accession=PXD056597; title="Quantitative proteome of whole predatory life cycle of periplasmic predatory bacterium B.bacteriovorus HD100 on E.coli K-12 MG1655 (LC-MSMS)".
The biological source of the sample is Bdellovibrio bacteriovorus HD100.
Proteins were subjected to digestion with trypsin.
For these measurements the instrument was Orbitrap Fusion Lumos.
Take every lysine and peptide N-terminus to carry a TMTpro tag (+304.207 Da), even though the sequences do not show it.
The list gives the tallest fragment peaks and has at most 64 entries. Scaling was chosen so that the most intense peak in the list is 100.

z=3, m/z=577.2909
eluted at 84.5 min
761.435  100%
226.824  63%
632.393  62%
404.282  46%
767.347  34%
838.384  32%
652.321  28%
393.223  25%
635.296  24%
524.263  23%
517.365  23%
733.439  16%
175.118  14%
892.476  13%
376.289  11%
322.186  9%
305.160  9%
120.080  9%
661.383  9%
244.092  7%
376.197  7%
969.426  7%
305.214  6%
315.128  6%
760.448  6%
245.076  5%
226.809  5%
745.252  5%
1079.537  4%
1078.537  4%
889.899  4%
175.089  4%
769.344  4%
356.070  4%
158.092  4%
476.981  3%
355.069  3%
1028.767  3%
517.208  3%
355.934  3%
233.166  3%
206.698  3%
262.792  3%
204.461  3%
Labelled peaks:
175.118 y1 +R
322.186 y2 +F
393.223 y3 +A
524.263 y4 +M
652.321 y5 +Q
767.347 y6 +D
838.384 y7 +A
969.426 y8 +M
404.282 b1 +V
517.365 b2 +L
632.393 b3 +D
761.435 b4 +E
892.476 b5 +M
1078.537 b7 +AD
158.092 y1-NH3
305.160 y2-NH3
376.197 y3-NH3
635.296 y5-NH3
376.289 a1
733.439 a4
244.092 int(DQ)
245.076 int(DE)
315.128 int(ADQ)
120.080 imm(F)
305.214 whole tag
1079.537 b7 isotope
Likeliest peptide: VLDEMADQMAFR
Confidence in the match: 99%
Theoretical neutral mass: 1728.8500 Da
Error: +0.5 ppm
Backbone bonds with an ion: 11 of 11
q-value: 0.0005
Source protein: Biopterin-dependent aromatic amino acid hydroxylase family profile domain-containing protein (Bd3537, Q6MHK4)
Protein positions: 280-291
Taxon: Bdellovibrio bacteriovorus
Precursor neutral mass: 1728.851 Da
Order not fixed by the main ion series: none